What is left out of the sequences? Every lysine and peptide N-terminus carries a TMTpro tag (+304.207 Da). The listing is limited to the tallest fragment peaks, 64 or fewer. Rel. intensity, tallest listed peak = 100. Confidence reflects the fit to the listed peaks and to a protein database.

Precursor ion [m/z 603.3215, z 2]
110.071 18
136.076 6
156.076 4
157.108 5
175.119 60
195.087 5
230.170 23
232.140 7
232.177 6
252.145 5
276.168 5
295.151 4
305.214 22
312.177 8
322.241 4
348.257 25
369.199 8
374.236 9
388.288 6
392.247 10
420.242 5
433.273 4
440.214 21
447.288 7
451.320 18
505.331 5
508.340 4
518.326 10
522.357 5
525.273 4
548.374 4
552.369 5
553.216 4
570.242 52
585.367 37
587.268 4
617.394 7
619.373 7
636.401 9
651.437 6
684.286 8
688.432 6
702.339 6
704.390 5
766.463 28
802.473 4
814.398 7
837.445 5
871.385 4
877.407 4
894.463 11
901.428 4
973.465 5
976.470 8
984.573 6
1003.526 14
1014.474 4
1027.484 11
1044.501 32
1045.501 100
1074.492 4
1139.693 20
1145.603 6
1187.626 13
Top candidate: SLNW[+31.9898]GHR
Match probability: 0.90
Modified residues: dioxidation on W4; Elemental formula: C46[13C]7H81N15[15N]2O15; Theoretical neutral mass: 1204.6274 Da; Precursor error: +0.9 ppm; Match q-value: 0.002; Organism: Mus musculus; Observed mass: 1204.628 Da
Marked peaks: y1 175.12, y2 312.18, y3 369.20, y4 587.27, y6 814.40, b1 392.25, b2 505.33, b3 619.37, b4 837.45, b5 894.46, y1-H2O 157.11, y2-NH3 295.15, y4-NH3 570.24, y5-NH3 684.29, immonium H 110.07, intact tag 305.21

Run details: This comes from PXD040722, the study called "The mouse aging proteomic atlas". Organism(s): Mus musculus. Recorded for this sample: strain: C57BL/6J; genotype: wild type; mixed in run: ages 6, 15, 24 and 30 months. Protease for the digest: trypsin. The peptides were measured on Orbitrap Fusion Lumos.